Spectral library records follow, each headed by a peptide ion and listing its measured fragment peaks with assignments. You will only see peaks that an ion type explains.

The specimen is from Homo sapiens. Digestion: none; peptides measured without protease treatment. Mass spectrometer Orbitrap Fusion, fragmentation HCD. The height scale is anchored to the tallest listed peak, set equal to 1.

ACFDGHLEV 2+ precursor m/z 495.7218
1) m/z 86.096, Int. 1.00 (L/I immonium)
2) m/z 110.071, Int. 0.21 (H immonium)
3) m/z 118.086, Int. 0.13 (y1)
4) m/z 120.081, Int. 0.32 (F immonium)
5) m/z 147.059, Int. 0.20 (a2)
6) m/z 175.054, Int. 0.13 (b2)
7) m/z 310.115, Int. 0.09 (internal DGH)
8) m/z 408.699, Int. 0.17 (y7^2)
9) m/z 457.184, Int. 0.05 (internal FDGH)
10) m/z 669.321, Int. 0.11 (y6)
11) m/z 816.388, Int. 0.20 (y7)
12) m/z 873.355, Int. 0.10 (b8)
13) m/z 919.397, Int. 0.05 (y8)
Posterior probability: 99%

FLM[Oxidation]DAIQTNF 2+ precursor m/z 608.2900
1) m/z 86.096, Int. 0.25 (L/I immonium)
2) m/z 101.071, Int. 0.13 (Q immonium)
3) m/z 120.081, Int. 0.98 (F immonium)
4) m/z 166.086, Int. 0.23 (y1)
5) m/z 216.098, Int. 0.18 (internal TN)
6) m/z 233.165, Int. 0.21 (a2)
7) m/z 261.160, Int. 0.12 (b2)
8) m/z 263.070, Int. 0.24 (internal M[Oxidation]D)
9) m/z 263.103, Int. 0.11 (y2-NH3)
10) m/z 280.129, Int. 0.24 (y2)
11) m/z 334.107, Int. 0.25 (internal M[Oxidation]DA)
12) m/z 364.151, Int. 0.10 (y3-NH3)
13) m/z 376.154, Int. 0.11 (internal LM[Oxidation]D)
14) m/z 381.177, Int. 0.22 (y3)
15) m/z 408.195, Int. 0.12 (b3)
16) m/z 447.190, Int. 0.13 (internal LM[Oxidation]DA)
17) m/z 491.225, Int. 0.11 (y4-H2O)
18) m/z 492.210, Int. 0.09 (y4-NH3)
19) m/z 509.236, Int. 0.52 (y4)
20) m/z 523.222, Int. 0.13 (b4)
21) m/z 530.261, Int. 0.11 (b5-CH4SO)
22) m/z 566.264, Int. 0.11 (a5)
23) m/z 594.260, Int. 0.56 (b5)
24) m/z 599.285, Int. 0.31 (precursor-H2O^2)
25) m/z 622.319, Int. 0.09 (y5)
26) m/z 643.345, Int. 0.14 (b6-CH4SO)
27) m/z 679.349, Int. 0.11 (a6)
28) m/z 707.343, Int. 1.00 (b6)
29) m/z 835.402, Int. 0.36 (b7)
30) m/z 918.437, Int. 0.09 (b8-H2O)
31) m/z 936.448, Int. 0.18 (b8)
32) m/z 1050.490, Int. 0.16 (b9)
33) m/z 1051.478, Int. 0.32 (y9-NH3)
Posterior probability: 99%

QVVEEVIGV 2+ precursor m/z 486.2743
1) m/z 84.044, Int. 0.14 (E-H2O immonium)
2) m/z 86.096, Int. 1.00 (L/I immonium)
3) m/z 101.071, Int. 0.14 (a1)
4) m/z 118.086, Int. 0.68 (y1)
5) m/z 175.108, Int. 0.89 (y2)
6) m/z 200.140, Int. 0.16 (a2)
7) m/z 228.135, Int. 0.14 (b2)
8) m/z 288.192, Int. 0.16 (y3)
9) m/z 358.161, Int. 0.14 (internal VEE)
10) m/z 567.278, Int. 0.11 (b5-H2O)
11) m/z 585.289, Int. 0.21 (b5)
12) m/z 666.346, Int. 0.09 (b6-H2O)
13) m/z 684.357, Int. 0.42 (b6)
14) m/z 797.441, Int. 0.35 (b7)
15) m/z 854.470, Int. 0.26 (b8)
Posterior probability: 99%

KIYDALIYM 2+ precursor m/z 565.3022
1) m/z 84.081, Int. 0.22 (K-NH3 immonium)
2) m/z 86.096, Int. 0.27 (L/I immonium)
3) m/z 104.053, Int. 0.11 (M immonium)
4) m/z 136.076, Int. 1.00 (Y immonium)
5) m/z 150.058, Int. 0.39 (y1)
6) m/z 214.192, Int. 0.04 (a2)
7) m/z 249.160, Int. 0.03 (internal IY-CO)
8) m/z 277.155, Int. 0.04 (internal IY)
9) m/z 279.098, Int. 0.06 (internal YD)
10) m/z 300.156, Int. 0.04 (internal DAL)
11) m/z 313.122, Int. 0.67 (y2)
12) m/z 350.135, Int. 0.10 (internal YDA)
13) m/z 405.250, Int. 0.04 (b3)
14) m/z 409.246, Int. 0.03 (b7^2)
15) m/z 413.240, Int. 0.03 (internal DALI)
16) m/z 426.207, Int. 0.04 (y3)
17) m/z 463.219, Int. 0.08 (internal IYDA)
18) m/z 490.777, Int. 0.11 (b8^2)
19) m/z 520.277, Int. 0.04 (b4)
20) m/z 591.315, Int. 0.06 (b5)
21) m/z 676.403, Int. 0.07 (a6)
22) m/z 686.387, Int. 0.02 (b6-H2O)
23) m/z 704.398, Int. 0.27 (b6)
24) m/z 789.487, Int. 0.07 (a7)
25) m/z 817.483, Int. 0.95 (b7)
26) m/z 980.546, Int. 0.32 (b8)
Posterior probability: 99%